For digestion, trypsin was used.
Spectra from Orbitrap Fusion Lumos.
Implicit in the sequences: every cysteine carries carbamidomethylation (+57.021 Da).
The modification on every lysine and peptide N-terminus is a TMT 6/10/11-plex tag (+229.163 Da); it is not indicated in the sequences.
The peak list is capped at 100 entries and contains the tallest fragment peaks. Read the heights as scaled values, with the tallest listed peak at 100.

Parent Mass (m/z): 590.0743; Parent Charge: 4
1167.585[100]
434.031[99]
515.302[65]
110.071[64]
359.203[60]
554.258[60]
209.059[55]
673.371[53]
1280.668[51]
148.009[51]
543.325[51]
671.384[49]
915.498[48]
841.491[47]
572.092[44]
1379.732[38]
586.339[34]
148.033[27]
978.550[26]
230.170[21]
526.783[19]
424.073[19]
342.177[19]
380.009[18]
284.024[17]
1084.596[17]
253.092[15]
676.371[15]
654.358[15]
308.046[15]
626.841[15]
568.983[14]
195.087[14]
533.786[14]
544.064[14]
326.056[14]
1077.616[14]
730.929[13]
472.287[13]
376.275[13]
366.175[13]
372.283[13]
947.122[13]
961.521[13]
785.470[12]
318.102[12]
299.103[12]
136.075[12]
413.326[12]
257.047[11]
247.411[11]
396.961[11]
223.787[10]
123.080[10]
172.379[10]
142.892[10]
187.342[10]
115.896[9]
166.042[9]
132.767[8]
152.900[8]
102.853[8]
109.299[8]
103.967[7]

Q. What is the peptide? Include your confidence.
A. GLDASIEHDIVHGLQALPSR
How sure: almost certain

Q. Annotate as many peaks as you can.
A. 1167.59 -> b9, 515.30 -> b3, 110.07 -> immonium H, 359.20 -> y3, 673.37 -> b5, 1280.67 -> b10, 543.33 -> y5, 671.38 -> y6, 915.50 -> b7, 841.49 -> y8, 1379.73 -> b11, 586.34 -> b4, 978.55 -> y9, 230.17 -> whole tag, 526.78 -> b8++, 342.18 -> y3-NH3, 253.09 -> int(HD), 654.36 -> y6-NH3, 195.09 -> int(HG), 1077.62 -> y10, 472.29 -> y4, 366.18 -> int(HDI), 372.28 -> a2, 961.52 -> y9-NH3

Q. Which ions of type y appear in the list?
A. y3, y4, y5, y6, y8, y9 and y10.

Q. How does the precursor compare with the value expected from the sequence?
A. Taking 590.0748 as the calculated m/z, the error equals -0.9 ppm.

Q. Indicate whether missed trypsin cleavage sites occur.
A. None.